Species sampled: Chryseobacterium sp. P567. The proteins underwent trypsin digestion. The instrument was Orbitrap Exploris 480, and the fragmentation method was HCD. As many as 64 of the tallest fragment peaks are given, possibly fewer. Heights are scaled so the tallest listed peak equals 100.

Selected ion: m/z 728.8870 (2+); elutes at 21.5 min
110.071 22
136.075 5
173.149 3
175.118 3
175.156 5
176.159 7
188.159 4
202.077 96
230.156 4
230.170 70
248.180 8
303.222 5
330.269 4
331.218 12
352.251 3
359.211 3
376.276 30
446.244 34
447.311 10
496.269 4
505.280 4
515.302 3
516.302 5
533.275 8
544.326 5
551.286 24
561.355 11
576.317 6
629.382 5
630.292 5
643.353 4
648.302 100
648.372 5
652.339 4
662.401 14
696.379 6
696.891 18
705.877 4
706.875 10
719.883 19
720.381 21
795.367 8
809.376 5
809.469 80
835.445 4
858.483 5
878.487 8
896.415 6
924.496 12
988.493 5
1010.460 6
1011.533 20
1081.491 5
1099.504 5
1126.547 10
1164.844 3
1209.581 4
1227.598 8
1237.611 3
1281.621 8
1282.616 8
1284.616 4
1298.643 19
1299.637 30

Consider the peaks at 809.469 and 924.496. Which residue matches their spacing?
The match is asparagine (N) with deamidation: gap 115.027, residue mass 115.027.

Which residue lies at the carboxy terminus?
K = lysine.

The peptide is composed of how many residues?
A total of 9 residues.

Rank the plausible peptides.
  [TMT6plex]-TDSN[Deamidated]FTNAK[TMT6plex] (confidence 99%)

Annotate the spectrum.
y1 = 376.276 | y2 = 447.311 | y3 = 561.355 | y4 = 662.401 | y5 = 809.469 | y6 = 924.496 | y7 = 1011.533 | y8 = 1126.547 | b1 = 331.218 | b2 = 446.244 | b3 = 533.275 | b4 = 648.302 | b5 = 795.367 | b6 = 896.415 | b7 = 1010.460 | b8 = 1081.491 | y3-NH3 = 544.326 | b4-H2O = 630.292 | a1 = 303.222 | a3 = 505.280 | p-H2O++ = 719.883 | p-NH3++ = 720.381 | cleaved tag = 230.170

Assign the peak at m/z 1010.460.
mz=1010.460; ion=b7; description=the first 7 residues (TDSNFTN), charge 1+